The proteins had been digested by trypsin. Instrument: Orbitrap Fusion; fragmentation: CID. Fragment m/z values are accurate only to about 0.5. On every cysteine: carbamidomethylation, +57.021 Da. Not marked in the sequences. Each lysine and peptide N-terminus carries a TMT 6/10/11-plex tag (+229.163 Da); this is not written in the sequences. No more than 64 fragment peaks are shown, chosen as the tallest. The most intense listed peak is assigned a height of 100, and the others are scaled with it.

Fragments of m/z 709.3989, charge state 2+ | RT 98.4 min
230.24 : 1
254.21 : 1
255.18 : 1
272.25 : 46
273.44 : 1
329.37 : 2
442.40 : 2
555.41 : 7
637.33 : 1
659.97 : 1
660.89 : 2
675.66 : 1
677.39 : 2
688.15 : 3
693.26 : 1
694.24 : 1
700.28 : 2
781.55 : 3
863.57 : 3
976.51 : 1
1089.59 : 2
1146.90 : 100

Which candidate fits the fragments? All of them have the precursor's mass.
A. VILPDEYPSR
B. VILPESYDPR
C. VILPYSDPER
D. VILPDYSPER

Option B. The number of matched b and y ions is 6 for A, 10 for B, 6 for C and 6 for D.

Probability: 0.99
Labelled peaks:
- 272.25: y2
- 863.57: y7
- 1089.59: y9
- 329.37: b1
- 442.40: b2
- 555.41: b3
- 781.55: b5
- 1146.90: b8
- 254.21: y2-18
- 700.28: precursor-18^2